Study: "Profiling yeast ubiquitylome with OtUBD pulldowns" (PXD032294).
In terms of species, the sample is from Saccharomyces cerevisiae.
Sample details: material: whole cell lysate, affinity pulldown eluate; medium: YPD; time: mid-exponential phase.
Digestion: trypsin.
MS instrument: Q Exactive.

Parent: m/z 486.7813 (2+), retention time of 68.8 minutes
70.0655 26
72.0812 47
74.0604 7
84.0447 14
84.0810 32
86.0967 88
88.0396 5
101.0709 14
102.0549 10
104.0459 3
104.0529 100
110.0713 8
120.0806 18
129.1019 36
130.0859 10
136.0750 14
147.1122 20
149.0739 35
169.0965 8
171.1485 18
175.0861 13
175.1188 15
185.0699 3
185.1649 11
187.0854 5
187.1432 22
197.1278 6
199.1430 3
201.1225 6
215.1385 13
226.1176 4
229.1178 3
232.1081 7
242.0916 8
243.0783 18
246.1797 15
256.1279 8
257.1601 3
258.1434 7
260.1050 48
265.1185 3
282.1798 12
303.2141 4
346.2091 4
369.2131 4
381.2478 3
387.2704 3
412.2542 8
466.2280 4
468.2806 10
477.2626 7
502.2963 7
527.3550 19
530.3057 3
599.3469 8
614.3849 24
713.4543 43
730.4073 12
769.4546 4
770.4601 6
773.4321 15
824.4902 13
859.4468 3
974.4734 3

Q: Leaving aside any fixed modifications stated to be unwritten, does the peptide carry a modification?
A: No, nothing to report.

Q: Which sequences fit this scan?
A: {"MQVSPAIVK": 0.99}

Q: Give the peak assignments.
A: 147.11 = y1; 246.18 = y2; 527.36 = y5; 614.38 = y6; 713.45 = y7; 260.11 = b2; 129.10 = y1-18; 130.09 = y1-17; 824.49 = y8-17; 412.25 = y8-18^2+; 242.09 = b2-18; 243.08 = b2-17; 232.11 = a2; 169.10 = int(PA); 256.13 = int(SPA); 282.18 = int(PAI); 369.21 = int(SPAI); 381.25 = int(PAIV); 70.07 = imm(P); 72.08 = imm(V); 84.04 = imm(Q-17); 84.08 = imm(K-17); 86.10 = imm(L/I); 101.07 = imm(Q); 104.05 = imm(M)